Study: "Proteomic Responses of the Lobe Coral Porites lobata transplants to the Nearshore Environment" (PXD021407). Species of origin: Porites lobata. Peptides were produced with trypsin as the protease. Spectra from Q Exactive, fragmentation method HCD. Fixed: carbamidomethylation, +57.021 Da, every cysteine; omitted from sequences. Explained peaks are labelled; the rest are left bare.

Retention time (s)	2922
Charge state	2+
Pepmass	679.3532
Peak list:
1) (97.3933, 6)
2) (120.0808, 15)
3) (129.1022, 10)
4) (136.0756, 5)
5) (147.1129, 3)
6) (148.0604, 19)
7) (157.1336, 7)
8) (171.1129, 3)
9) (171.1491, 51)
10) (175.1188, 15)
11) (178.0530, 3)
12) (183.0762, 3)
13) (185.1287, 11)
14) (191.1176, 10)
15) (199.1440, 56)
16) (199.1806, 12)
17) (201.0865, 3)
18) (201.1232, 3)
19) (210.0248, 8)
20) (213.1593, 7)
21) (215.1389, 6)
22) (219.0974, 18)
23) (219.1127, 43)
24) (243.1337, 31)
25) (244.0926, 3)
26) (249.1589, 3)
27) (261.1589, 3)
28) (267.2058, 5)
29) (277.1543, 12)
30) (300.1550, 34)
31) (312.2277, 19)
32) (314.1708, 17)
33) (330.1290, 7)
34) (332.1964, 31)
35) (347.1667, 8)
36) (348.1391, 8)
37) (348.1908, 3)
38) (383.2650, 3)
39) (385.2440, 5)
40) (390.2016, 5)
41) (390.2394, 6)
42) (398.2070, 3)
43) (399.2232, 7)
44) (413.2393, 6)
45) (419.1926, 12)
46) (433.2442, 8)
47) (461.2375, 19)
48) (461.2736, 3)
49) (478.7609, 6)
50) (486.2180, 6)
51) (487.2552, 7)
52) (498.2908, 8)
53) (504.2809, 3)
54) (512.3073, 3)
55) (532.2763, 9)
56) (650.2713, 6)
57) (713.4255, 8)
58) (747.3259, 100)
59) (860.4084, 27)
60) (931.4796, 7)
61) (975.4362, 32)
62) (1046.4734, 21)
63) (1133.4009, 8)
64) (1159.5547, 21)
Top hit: no reliable match